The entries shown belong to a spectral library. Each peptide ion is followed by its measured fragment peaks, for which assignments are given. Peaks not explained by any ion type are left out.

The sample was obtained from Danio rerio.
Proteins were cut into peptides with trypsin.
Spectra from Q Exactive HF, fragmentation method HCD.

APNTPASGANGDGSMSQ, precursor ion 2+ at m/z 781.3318
147.0767; 44 <y1>
216.0988; 13 <y2-H2O>
217.0820; 24 <y2-NH3>
234.1084; 100 <y2>
313.1534; 10 <internal PNT>
365.1498; 13 <y3>
384.1872; 25 <b4>
552.2781; 15 <b6>
639.3108; 8 <b7>
679.2994; 8 <b8-NH3>
681.2496; 9 <y7>
881.4064; 10 <b10>
1053.4651; 12 <b12>
1179.4976; 20 <b14-H2O>
1310.5469; 10 <b15-H2O>
ID confidence: secure